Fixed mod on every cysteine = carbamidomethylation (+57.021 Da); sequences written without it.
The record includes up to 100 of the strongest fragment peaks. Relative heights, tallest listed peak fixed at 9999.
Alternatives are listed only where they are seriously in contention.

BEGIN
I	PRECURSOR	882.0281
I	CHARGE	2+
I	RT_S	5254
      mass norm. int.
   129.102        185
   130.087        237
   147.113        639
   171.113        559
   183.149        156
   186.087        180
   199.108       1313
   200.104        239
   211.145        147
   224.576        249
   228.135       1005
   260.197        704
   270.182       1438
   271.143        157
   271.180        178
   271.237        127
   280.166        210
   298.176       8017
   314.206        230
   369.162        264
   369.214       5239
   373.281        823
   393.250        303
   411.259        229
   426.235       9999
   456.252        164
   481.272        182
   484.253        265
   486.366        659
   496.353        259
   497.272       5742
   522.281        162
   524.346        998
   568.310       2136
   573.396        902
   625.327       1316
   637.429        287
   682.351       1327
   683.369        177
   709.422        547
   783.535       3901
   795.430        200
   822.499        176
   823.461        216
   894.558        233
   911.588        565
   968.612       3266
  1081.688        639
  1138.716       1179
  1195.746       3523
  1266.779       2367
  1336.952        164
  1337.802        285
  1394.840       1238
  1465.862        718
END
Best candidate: [+27.9949]-AVVAGAAGGIGQPLSLLLK [fairly high]
Modifications: formylation on the N-terminus
Chemical formula: C80H139N21O23
Theoretical neutral mass: 1762.0353 Da
Matched intensity: 95%
Backbone bonds with an ion: 16 of 18
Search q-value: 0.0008
Taxon: Sordaria macrospora
Precursor neutral mass: 1762.042 Da
Stretches of unproven order: A1-V2, P13-L14
Fragment assignments: 147.11 (y1), 260.20 (y2), 373.28 (y3), 486.37 (y4), 573.40 (y5), 783.54 (y7), 911.59 (y8), 968.61 (y9), 1081.69 (y10), 1138.72 (y11), 1195.75 (y12), 1266.78 (y13), 1337.80 (y14), 1394.84 (y15), 1465.86 (y16), 199.11 (b2), 298.18 (b3), 369.21 (b4), 426.24 (b5), 497.27 (b6), 568.31 (b7), 625.33 (b8), 682.35 (b9), 795.43 (b10), 129.10 (y1-H2O), 130.09 (y1-NH3), 894.56 (y8-NH3), 280.17 (b3-H2O), 171.11 (a2), 270.18 (a3), 183.15 (internal PL-CO), 186.09 (internal GQ), 200.10 (internal AGA), 211.15 (internal PL), 228.14 (internal VAG), 314.21 (internal LSL), 411.26 (internal PLSL), 524.35 (internal PLSLL), 637.43 (internal PLSLLL)

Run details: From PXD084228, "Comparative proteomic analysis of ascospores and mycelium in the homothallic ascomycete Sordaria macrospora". Species: Sordaria macrospora. The sample: genotype: wild type; medium: SWG medium. The proteins were cleaved with trypsin. MS instrument: Q Exactive HF | fragmentation: HCD.